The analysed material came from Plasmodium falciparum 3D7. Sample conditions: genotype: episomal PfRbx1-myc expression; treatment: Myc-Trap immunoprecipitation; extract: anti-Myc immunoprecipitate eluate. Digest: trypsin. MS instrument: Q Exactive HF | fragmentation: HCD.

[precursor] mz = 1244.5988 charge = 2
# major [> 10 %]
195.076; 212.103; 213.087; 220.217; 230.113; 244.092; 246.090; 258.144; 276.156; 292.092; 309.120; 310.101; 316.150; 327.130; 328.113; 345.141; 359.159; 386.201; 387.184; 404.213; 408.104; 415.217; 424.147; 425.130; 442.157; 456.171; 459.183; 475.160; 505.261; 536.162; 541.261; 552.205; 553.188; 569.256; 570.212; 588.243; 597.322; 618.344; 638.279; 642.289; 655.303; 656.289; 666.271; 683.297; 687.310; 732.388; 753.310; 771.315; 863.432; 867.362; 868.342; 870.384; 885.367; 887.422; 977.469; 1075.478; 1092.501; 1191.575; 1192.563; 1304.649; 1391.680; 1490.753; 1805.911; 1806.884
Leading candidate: NPDDQISDLVSLVDNMNITQEK
Est. probability: 99%
Error: +1.3 ppm; Order taken from the database: N1-P2, S7-D8, E21-K22
Peak annotations: 195.076 is b2-NH3; 212.103 is b2; 213.087 is PD internal; 230.113 is TQ internal; 244.092 is DQ internal; 246.090 is NM internal; 258.144 is y2-H2O; 276.156 is y2; 309.120 is b3-H2O; 310.101 is b3-NH3; 316.150 is ISD internal; 327.130 is b3; 328.113 is PDD internal; 359.159 is TQE internal; 386.201 is y3-H2O; 387.184 is y3-NH3; 404.213 is y3; 415.217 is SDLV internal; 424.147 is b4-H2O; 425.130 is b4-NH3; 442.157 is b4; 456.171 is PDDQ internal; 475.160 is DNMN internal; 505.261 is y4; 552.205 is b5-H2O; 553.188 is b5-NH3; 569.256 is PDDQI internal; 570.212 is b5; 618.344 is y5; 655.303 is a6; 656.289 is PDDQIS internal; 666.271 is b6-NH3; 683.297 is b6; 732.388 is y6; 753.310 is b7-NH3; 863.432 is y7; 885.367 is b8; 977.469 is y8; 1075.478 is y9-NH3; 1092.501 is y9; 1191.575 is y10; 1304.649 is y11; 1391.680 is y12; 1490.753 is y13; 1805.911 is y16